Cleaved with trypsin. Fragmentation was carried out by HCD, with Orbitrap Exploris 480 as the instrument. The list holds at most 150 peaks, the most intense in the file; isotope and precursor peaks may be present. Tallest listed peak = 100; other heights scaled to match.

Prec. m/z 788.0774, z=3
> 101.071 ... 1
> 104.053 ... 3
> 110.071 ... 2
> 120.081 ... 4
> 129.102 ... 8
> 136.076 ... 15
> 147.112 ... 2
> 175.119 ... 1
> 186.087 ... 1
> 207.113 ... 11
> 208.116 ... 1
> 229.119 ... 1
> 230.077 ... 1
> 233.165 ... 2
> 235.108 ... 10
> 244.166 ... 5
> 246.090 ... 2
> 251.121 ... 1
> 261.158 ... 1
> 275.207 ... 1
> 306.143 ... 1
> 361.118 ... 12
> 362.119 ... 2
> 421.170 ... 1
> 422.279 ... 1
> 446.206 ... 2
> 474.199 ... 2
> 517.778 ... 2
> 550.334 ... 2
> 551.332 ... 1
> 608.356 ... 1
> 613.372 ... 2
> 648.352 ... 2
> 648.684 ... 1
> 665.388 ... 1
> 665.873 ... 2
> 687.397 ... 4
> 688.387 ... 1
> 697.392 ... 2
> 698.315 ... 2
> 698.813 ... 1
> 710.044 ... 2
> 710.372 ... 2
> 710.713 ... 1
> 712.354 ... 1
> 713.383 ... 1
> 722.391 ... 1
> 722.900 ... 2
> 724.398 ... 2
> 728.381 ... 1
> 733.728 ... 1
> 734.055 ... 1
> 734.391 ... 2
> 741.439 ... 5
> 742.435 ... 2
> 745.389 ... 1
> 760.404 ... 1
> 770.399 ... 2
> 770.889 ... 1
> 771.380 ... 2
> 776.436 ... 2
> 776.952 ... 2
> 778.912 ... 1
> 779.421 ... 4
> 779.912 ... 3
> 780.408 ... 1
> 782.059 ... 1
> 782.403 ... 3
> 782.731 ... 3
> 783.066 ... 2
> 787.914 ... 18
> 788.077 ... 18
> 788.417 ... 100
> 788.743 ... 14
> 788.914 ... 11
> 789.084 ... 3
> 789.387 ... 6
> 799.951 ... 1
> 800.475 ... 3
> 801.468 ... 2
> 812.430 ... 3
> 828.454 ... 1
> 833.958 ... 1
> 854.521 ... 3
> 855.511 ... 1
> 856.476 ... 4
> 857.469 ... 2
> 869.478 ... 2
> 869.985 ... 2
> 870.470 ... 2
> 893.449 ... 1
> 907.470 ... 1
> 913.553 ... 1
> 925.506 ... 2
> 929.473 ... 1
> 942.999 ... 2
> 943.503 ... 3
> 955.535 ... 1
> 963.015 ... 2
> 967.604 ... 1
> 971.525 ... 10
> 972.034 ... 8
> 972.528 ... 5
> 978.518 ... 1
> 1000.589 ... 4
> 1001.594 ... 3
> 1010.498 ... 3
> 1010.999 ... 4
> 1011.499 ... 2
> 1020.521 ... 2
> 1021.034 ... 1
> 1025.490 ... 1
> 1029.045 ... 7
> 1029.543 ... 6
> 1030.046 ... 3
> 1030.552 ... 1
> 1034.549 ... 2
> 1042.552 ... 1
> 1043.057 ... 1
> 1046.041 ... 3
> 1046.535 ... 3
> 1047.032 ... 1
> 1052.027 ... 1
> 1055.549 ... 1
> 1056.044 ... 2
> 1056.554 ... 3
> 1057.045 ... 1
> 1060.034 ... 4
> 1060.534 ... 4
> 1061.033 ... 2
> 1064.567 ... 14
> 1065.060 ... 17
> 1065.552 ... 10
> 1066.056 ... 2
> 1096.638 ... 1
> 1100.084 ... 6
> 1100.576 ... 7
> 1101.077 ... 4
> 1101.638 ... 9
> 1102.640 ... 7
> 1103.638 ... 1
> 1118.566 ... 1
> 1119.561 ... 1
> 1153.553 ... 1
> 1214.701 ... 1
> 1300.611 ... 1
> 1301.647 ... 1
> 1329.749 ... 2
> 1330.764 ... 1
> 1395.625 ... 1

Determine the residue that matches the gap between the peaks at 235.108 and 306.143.
The residue matching the gap of 71.035 is alanine (A), residue mass 71.037.

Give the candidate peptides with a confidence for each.
YAADGFADRAEVELLQNRVPK [0.99]

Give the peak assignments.
mz,ion
101.07,immonium Q
120.08,immonium F
129.10,y1-H2O
136.08,immonium Y
147.11,y1
207.11,a2
208.12,a2 M+1
229.12,internal-EV
235.11,b2
244.17,y2
306.14,b3
421.17,b4
613.37,y5
698.32,b13^2+
698.81,b13^2+ M+1
710.04,y19^3+
710.37,y19^3+ M+1
710.71,y19^3+ M+2
724.40,y6-NH3
741.44,y6
742.44,y6 M+1
782.06,parent-H2O^3+
782.40,parent-NH3^3+
782.73,parent-NH3^3+ M+1
783.07,parent-NH3^3+ M+2
788.08,parent^3+
833.96,y14^2+
854.52,y7
869.48,y15^2+
869.99,y15^2+ M+1
963.02,y17-NH3^2+
967.60,y8
971.53,y17^2+
972.03,y17^2+ M+1
972.53,y17^2+ M+2
1010.50,b18^2+
1011.00,b18^2+ M+1
1011.50,b18^2+ M+2
1020.52,y18-NH3^2+
1029.05,y18^2+
1029.54,y18^2+ M+1
1030.05,y18^2+ M+2
1030.55,y18^2+ M+3
1055.55,y19-H2O^2+
1056.04,y19-NH3^2+
1056.55,y19-NH3^2+ M+1
1060.03,b19^2+
1060.53,b19^2+ M+1
1061.03,b19^2+ M+2
1064.57,y19^2+
1065.06,y19^2+ M+1
1096.64,y9
1100.08,y20^2+
1100.58,y20^2+ M+1
1101.08,y20^2+ M+2
1395.63,b13